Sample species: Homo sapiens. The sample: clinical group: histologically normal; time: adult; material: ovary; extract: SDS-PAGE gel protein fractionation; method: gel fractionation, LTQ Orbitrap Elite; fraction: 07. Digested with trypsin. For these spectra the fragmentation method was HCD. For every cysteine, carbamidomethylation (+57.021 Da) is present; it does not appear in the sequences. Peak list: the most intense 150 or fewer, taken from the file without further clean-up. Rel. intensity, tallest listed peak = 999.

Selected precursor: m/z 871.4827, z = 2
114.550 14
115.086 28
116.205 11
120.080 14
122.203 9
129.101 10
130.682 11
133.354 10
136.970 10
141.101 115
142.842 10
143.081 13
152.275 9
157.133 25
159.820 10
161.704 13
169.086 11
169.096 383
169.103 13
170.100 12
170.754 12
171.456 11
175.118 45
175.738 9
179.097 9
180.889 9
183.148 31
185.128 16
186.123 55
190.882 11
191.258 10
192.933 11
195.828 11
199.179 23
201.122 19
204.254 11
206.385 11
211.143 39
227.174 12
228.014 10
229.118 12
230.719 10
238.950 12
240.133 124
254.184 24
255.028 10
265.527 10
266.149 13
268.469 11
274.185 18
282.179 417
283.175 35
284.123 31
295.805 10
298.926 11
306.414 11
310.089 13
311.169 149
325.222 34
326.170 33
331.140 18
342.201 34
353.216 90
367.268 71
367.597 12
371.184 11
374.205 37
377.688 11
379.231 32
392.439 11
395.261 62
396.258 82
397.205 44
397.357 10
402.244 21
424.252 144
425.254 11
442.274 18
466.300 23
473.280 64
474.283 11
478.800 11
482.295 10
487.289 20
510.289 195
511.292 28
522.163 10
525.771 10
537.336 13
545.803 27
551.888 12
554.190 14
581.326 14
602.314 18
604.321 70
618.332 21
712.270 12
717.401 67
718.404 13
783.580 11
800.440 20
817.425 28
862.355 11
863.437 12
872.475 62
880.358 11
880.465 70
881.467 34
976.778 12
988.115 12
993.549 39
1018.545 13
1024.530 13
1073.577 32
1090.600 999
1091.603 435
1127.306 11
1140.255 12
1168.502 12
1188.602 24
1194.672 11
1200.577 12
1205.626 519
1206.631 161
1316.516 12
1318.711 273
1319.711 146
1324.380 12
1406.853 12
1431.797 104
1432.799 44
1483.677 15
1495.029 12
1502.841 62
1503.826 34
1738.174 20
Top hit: AAPALIDPLYLMAQVR
Confidence: 99%
Modified residues: none
Explained intensity: 82%
Cleavages seen: 14 of 15
Protein match: Tetratricopeptide repeat protein 21A (TTC21A, Q8NDW8)
Taxon: Homo sapiens
Observed mass: 1740.951 Da
Residues the ladder does not order: none
Assignments:
115.086	a_2
141.101	int. AP-CO
143.081	b_2
157.133	int. AL-CO
169.096	int. AP
170.100	int. AP iso1
175.118	y_1
183.148	int. PL-CO
185.128	int. AL
199.179	int. LI-CO
201.122	int. ID-CO
211.143	int. PL
227.174	int. LI
229.118	int. ID
240.133	b_3
274.185	y_2
282.179	int. PAL
283.175	a_4
311.169	b_4
326.170	int. IDP
331.140	int. MAQ
342.201	int. LID
353.216	int. APAL
374.205	int. PLY
395.261	int. PALI
396.258	a_5
402.244	y_3
424.252	b_5
425.254	b_5 iso1
473.280	y_4
474.283	y_4 iso1
487.289	int. PLYL
510.289	int. PALID
511.292	int. PALID iso1
537.336	b_6
545.803	y_9(2+)
604.321	y_5
618.332	int. PLYLM
717.401	y_6
718.404	y_6 iso1
800.440	y_14(2+)
863.437	y_7-NH3
880.465	y_7
881.467	y_7 iso1
993.549	y_8
1073.577	y_9-NH3
1090.600	y_9
1091.603	y_9 iso1
1188.602	y_10-NH3
1205.626	y_10
1206.631	y_10 iso1
1318.711	y_11
1319.711	y_11 iso1
1431.797	y_12
1432.799	y_12 iso1
1502.841	y_13